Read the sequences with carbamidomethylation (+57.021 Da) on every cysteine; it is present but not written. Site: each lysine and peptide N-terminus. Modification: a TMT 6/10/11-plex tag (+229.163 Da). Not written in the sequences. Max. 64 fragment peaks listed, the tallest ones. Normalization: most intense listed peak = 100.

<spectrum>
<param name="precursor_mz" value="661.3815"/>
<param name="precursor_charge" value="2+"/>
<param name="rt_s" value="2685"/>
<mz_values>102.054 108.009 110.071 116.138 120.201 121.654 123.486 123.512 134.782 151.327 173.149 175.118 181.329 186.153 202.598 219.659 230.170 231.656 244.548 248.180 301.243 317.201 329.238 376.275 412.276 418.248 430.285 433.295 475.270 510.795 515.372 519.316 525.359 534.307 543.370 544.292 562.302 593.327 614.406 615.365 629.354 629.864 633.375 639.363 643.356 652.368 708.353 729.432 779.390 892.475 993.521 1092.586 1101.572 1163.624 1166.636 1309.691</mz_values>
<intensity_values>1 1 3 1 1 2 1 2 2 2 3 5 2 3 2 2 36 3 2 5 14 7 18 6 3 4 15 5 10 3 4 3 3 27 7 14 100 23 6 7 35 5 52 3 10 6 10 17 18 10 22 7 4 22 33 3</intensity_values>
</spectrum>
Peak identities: 230.17 [whole tag]; 593.33 [y3]; 993.52 [y7]; 329.24 [b1]; 779.39 [y5]; 729.43 [b5]; 430.29 [b2]; 301.24 [a1]; 708.35 [y4]; 892.48 [y6]; 543.37 [b3]; 614.41 [b4]; 376.28 [y1]; 652.37 [prec-18^2+]; 433.30 [y2]; 515.37 [a3]; 525.36 [b3-18]; 412.28 [b2-18]
Rank 1: VTIADCGK
Probability: 99%
Formula: C51[13C]8H102N12[15N]2O17S
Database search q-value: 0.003
Residues the ladder does not order: none

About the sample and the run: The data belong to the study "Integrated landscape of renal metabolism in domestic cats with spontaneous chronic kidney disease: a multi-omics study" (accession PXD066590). The sample was obtained from Felis catus. Sample conditions: material: kidney cortex. The proteins underwent trypsin digestion. Acquisition was done on Orbitrap Fusion Lumos.